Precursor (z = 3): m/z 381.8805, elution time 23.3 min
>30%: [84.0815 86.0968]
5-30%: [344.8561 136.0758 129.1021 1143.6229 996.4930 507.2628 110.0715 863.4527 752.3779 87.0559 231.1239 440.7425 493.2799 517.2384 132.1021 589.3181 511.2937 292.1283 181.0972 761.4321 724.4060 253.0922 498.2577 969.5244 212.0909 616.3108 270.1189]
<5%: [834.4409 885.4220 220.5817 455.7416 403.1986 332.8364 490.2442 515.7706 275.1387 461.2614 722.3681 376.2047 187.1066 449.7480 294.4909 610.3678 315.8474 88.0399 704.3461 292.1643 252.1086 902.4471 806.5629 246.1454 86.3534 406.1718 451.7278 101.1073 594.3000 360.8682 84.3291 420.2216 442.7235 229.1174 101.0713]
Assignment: KYQNVKHNL
ID confidence: 0.99
Calculated mass: 1142.6196 Da; Intensity explained: 57%; Bonds covered: 7 of 8; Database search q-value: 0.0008; Order taken from the database: K1-Y2
Fragment annotation: y1 +L 132.1021 | y2 +N 246.1454 | y4 +KH 511.2937 | y5 +V 610.3678 | y6 +N 724.4060 | b2 +KY 292.1643 | b3 +Q 420.2216 | b6 +NVK 761.4321 | b7(2+) +H 449.7480 | y2-NH3 229.1174 | b2-NH3 275.1387 | b3-NH3 403.1986 | b4-NH3 517.2384 | b5-NH3 616.3108 | b7-H2O(2+) 440.7425 | b8-NH3(2+) 498.2577 | a1 101.1073 | prec-NH3(3+) 376.2047 | prec 1143.6229 | internal-YQN 406.1718 | Imm-K-NH3 84.0815 | Imm-L/I 86.0968 | Imm-N 87.0559 | Imm-Q 101.0713 | Imm-H 110.0715 | Imm-Y 136.0758

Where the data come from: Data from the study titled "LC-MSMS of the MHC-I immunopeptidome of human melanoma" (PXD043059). The analysed material came from Homo sapiens. Experimental condition: extract: MHC class I immunoprecipitated peptides. No enzymatic digestion preceded the measurement of these peptides. Instrument | orbitrap.